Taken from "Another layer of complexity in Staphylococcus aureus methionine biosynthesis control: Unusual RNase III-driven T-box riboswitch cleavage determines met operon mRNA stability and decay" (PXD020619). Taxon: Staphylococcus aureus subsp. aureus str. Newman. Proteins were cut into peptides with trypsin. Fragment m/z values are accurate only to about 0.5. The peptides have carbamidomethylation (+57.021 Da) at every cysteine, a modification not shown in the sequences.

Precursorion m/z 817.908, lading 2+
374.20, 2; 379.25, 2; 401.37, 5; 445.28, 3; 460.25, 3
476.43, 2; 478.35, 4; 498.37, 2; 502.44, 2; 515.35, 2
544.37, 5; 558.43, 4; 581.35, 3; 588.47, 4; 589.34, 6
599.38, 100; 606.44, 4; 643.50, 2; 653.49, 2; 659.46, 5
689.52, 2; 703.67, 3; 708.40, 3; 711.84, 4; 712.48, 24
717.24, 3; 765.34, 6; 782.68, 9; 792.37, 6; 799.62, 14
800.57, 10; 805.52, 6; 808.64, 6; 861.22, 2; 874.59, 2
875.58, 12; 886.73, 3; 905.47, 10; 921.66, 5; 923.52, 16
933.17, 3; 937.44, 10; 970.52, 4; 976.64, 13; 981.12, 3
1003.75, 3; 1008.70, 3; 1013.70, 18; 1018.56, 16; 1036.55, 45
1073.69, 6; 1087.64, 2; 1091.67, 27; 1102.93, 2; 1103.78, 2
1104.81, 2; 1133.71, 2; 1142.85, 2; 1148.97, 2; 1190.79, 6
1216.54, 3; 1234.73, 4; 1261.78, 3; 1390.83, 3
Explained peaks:
401.37,y3
502.44,y4
599.38,y5
712.48,y6
875.58,y7
976.64,y8
1091.67,y9
1190.79,y10
1261.78,y11
1390.83,y12
374.20,b3
445.28,b4
544.37,b5
659.46,b6
923.52,b8
1036.55,b9
1133.71,b10
1234.73,b11
581.35,y5-H2O
1073.69,y9-H2O
905.47,b8-H2O
1018.56,b9-H2O
Peptide: LMEAVDTYIPTPER (confidence 99%)
Monoisotopic mass: 1633.8022 Da
Share of listed intensity explained: 63%
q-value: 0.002
Species: Staphylococcus aureus
Precursor neutral mass: 1633.801 Da
Cleavage: one end was not made by the enzyme
Stretches of unproven order: L1-M2, P12-R14